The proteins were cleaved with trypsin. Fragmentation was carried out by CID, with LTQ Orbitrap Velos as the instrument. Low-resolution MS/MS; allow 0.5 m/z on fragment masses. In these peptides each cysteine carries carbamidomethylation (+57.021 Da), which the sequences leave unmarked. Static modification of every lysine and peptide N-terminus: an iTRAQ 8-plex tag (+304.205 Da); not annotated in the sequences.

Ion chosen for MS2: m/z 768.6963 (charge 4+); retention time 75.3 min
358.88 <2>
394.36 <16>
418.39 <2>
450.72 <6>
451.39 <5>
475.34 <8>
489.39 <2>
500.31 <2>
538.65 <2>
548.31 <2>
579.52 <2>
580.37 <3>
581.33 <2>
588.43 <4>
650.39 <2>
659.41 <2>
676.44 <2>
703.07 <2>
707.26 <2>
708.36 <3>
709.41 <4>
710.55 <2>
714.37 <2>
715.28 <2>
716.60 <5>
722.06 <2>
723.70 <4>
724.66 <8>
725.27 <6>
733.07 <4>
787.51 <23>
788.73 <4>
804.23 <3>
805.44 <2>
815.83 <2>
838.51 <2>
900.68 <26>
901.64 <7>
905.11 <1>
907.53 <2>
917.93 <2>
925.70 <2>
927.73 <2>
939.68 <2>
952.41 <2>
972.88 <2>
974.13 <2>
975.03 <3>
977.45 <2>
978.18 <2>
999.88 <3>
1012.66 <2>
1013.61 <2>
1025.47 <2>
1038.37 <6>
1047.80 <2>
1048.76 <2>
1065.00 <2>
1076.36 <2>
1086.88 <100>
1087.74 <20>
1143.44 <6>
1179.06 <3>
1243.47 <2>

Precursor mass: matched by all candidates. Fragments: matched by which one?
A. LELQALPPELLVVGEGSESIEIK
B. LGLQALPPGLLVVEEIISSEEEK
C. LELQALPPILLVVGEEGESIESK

Answer: B

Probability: 0.99
Peak identities:
b5^2	394.36
y1	451.39
b2	475.34
y2	580.37
b3	588.43
y3	709.41
y3 isotope	710.55
b4	716.60
b5	787.51
b6	900.68
b6 isotope	901.64
b16^2	974.13
y6	1012.66
y17^2	1086.88